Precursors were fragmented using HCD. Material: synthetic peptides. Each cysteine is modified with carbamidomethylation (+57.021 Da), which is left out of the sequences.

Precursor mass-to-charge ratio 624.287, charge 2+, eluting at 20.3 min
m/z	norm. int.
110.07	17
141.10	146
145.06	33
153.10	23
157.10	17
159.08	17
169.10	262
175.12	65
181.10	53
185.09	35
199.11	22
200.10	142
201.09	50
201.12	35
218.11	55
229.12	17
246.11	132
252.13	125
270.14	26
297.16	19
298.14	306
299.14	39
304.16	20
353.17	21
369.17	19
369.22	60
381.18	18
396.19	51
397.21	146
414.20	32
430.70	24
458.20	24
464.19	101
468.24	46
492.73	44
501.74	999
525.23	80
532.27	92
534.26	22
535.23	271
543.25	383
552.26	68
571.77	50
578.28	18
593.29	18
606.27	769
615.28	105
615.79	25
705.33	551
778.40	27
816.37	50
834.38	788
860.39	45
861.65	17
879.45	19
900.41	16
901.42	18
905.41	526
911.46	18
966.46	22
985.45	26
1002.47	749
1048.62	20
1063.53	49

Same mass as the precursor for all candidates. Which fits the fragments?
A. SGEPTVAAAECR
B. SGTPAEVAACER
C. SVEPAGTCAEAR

SGTPAEVAACER, labeled B. Matched b and y fragment ions: 6 for A, 15 for B and 2 for C.

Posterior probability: 99%
What each peak is:
175.12	y1
304.16	y2
464.19	y3
535.23	y4
606.27	y5
705.33	y6
353.17	y6++
834.38	y7
905.41	y8
1002.47	y9
501.74	y9++
552.26	y10++
145.06	b2
246.11	b3
414.20	b5
816.37	y7-H2O
985.45	y9-NH3
492.73	y9-H2O++
543.25	y10-H2O++
571.77	y11-H2O++
396.19	b5-H2O
525.23	b6-H2O
218.11	a3
615.28	prec-H2O++
141.10	int. PA-CO
159.08	int. GT
169.10	int. PA
181.10	int. TP-H2O
199.11	int. TP
201.09	int. AE
201.12	int. EV-CO
229.12	int. EV
252.13	int. TPA-H2O
270.14	int. TPA
298.14	int. PAE
397.21	int. PAEV
468.24	int. PAEVA